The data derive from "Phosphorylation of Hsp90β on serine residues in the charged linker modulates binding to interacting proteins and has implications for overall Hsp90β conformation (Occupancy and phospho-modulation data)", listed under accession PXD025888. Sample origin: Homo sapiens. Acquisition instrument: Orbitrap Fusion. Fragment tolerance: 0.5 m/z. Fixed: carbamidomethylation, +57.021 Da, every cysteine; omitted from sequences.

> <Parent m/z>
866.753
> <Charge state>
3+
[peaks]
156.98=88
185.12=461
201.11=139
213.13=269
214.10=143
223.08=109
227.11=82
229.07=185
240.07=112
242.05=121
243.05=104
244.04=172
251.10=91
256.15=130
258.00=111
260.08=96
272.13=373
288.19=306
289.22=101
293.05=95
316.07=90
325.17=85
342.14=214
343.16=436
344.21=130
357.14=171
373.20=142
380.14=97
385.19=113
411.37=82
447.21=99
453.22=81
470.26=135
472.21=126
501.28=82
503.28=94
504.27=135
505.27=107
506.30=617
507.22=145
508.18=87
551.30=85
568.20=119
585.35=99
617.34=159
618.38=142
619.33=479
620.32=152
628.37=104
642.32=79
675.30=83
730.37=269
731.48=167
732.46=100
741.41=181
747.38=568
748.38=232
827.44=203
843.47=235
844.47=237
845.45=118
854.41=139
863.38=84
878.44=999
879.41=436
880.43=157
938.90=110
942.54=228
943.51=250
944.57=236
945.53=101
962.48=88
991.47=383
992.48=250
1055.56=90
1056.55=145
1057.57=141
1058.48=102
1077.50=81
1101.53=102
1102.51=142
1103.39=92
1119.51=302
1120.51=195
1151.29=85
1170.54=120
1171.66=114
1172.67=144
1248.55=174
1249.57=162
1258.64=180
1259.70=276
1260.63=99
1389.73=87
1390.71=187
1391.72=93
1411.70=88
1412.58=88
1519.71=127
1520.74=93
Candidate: GVDLDQLLDMSYEQLMQLYSAR[Label:13C(6)15N(4)]
Match probability: 99%
Mods: a heavy SILAC label on R22
Theoretical neutral mass: 2597.2381 Da
Bonds covered: 16 of 21
Taxon: Homo sapiens
Annotation:
y1	185.12
y2	256.15
b3	272.13
y3-H2O	325.17
y3	343.16
b4	385.19
a5	472.21
y4	506.30
y4+i	507.22
y5	619.33
y5+i	620.32
b6	628.37
y6-NH3	730.37
y6-NH3+i	731.48
b7	741.41
y6	747.38
y6+i	748.38
b8	854.41
y7	878.44
y7+i	879.41
y8	991.47
y8+i	992.48
y9-H2O	1101.53
y9-NH3	1102.51
y9-NH3+i	1103.39
y9	1119.51
y9+i	1120.51
y10	1248.55
y10+i	1249.57
y11	1411.70
y11+i	1412.58